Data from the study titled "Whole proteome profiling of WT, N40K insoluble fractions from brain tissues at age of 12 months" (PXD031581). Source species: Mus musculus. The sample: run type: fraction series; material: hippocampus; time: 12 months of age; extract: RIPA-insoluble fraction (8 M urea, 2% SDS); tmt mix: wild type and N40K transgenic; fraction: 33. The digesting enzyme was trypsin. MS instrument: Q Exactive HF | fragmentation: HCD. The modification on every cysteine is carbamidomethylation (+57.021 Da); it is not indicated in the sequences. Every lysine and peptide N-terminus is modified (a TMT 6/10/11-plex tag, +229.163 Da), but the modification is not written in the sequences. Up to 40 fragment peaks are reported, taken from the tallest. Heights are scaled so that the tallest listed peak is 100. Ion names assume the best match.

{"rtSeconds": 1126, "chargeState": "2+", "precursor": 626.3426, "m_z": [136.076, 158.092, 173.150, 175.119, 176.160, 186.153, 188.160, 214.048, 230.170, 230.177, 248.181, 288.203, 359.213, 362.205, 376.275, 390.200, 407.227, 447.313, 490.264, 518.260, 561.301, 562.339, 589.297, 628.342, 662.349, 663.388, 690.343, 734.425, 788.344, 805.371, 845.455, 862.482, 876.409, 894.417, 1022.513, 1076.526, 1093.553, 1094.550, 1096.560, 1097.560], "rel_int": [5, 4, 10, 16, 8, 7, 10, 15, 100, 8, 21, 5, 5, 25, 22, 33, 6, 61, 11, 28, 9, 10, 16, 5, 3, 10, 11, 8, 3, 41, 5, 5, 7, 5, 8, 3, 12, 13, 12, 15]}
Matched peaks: {"y1": 376.275, "y2": 447.313, "y3": 562.339, "y4": 663.388, "y5": 734.425, "y6": 862.482, "b1": 390.200, "b2": 518.260, "b3": 589.297, "b4": 690.343, "b5": 805.371, "b6": 876.409, "y6-NH3": 845.455, "b5-NH3": 788.344, "a1": 362.205, "a2": 490.264, "a3": 561.301, "a4": 662.349, "cleaved tag": 230.170}
What it could be:
  CQATDAK (confident)
Formula: C46[13C]8H92N12[15N]2O17S | Calculated mass: 1250.6695 Da | Precursor error: +0.9 ppm | Cleavages seen: 6 of 6 | From protein: Neural cell adhesion molecule 2 (Ncam2, O35136) | Residues: 93-99 | Precursor neutral mass: 1250.671 Da | Residues whose order the peaks leave open: none